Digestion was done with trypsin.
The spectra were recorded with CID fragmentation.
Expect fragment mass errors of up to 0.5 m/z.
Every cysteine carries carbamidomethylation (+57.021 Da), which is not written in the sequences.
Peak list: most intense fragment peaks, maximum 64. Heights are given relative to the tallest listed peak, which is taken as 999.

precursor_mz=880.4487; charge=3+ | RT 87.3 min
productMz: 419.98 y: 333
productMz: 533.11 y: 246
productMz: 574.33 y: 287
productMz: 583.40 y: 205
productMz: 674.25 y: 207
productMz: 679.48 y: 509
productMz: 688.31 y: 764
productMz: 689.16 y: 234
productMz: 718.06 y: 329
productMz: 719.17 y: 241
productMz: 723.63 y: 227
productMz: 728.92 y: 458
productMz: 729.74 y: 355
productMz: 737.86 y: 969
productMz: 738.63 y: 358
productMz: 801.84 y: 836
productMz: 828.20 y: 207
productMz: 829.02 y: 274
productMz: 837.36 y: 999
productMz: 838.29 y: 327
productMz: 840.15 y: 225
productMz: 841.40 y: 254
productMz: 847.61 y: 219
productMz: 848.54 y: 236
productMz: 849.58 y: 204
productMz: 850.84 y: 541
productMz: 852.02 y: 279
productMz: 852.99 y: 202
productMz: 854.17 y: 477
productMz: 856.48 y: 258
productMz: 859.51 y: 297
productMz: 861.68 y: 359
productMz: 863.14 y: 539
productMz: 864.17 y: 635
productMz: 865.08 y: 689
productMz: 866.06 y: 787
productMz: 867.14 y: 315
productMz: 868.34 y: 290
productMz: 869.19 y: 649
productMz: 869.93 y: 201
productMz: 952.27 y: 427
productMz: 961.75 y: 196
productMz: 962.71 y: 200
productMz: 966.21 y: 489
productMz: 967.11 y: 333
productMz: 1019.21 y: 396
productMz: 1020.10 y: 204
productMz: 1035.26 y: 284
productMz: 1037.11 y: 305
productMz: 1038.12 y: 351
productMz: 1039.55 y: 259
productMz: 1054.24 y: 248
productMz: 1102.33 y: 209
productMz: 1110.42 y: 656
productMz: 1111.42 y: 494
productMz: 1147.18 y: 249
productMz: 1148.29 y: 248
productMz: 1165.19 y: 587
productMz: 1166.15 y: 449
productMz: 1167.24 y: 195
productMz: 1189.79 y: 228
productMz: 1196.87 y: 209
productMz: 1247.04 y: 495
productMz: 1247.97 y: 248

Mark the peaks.
419.98: y4 | 533.11: y5 +L | 718.06: y7 +NA | 865.08: y8 +F | 966.21: y9 +T | 1037.11: y10 +A | 1165.19: y11 +Q | 583.40: y11^2 | 1196.87: y21^2 | 688.31: b11^2 | 737.86: b12^2 +V | 801.84: b13^2 +Q | 837.36: b14^2 +A | 961.75: b16^2 +TF | 1054.24: b18^2 +NA | 1110.42: b19^2 +L | 1189.79: b21^2 +SA | 1247.04: b22^2 +D | 828.20: b14-18^2 | 967.11: y9+i | 1166.15: y11+i

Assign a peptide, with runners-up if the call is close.
VFTQPHYLQNFVQATFNALSADK (confidence 0.99)

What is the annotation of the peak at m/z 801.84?
The peak at m/z 801.84 comes from b13^2, that is, the first 13 residues (VFTQPHYLQNFVQ), charge 2+.

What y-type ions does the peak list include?
y4, y5, y7, y8, y9, y10, y11 and y21.

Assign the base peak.
The peak at m/z 837.36 comes from b14^2, that is, the first 14 residues (VFTQPHYLQNFVQA), charge 2+.

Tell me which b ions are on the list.
b11, b12, b13, b14, b16, b18, b19, b21 and b22.